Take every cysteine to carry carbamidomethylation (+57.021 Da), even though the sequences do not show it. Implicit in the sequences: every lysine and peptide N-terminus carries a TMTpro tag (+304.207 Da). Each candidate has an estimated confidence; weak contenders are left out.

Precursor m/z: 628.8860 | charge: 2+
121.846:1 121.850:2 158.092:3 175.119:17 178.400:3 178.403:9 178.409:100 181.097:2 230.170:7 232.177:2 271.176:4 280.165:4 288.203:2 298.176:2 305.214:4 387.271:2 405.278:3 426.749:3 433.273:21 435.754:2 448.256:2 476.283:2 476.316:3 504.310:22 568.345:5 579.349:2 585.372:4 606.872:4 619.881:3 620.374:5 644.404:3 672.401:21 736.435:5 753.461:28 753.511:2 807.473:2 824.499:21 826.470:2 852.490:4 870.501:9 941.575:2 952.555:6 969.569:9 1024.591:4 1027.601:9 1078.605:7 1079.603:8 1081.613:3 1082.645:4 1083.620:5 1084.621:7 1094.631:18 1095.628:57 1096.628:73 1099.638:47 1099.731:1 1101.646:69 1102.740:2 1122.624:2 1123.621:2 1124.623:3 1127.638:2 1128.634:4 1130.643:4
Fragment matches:
y1 +R	175.119
y2 +I	288.203
y3 +V	387.271
y5 +PT	585.372
y7 +PA	753.461
y8 +A	824.499
b1 +Q	433.273
b2 +A	504.310
b4 +PA	672.401
b6 +PT	870.501
b7 +V	969.569
b8 +I	1082.645
y1-NH3	158.092
y2-NH3	271.176
y5-NH3	568.345
y7-NH3	736.435
y8-NH3	807.473
b6-H2O	852.490
a1	405.278
a2	476.316
a4	644.404
a7	941.575
precursor-H2O(2+)	619.881
precursor-NH3(2+)	620.374
int(PTV-H2O)	280.165
int(PTV)	298.176
int(PAPTVI)	579.349
cleaved tag	305.214
First choice: QAPAPTVIR (0.99)
Modified residues: only the fixed ones; Chemical formula: C50[13C]7H98N14[15N]2O15; Precursor mass error: +0.1 ppm; Bonds covered: 6 of 8; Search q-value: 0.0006; Measured neutral mass: 1255.757 Da

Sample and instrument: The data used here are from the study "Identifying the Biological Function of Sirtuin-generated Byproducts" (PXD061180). The sample was prepared from Homo sapiens. Conditions of this sample: strain: HCT116; material: cell lysate; extract: soluble fraction after 48-58 °C heat gradient; multiplexed treatments: water control, O-acetyl-ADP-ribose, ADP-ribose, nicotinamide, NAD, AMP (1 mM each). Cleavage enzyme: trypsin. The peptide ions were fragmented by HCD; the mass spectrometer was Orbitrap Fusion Lumos.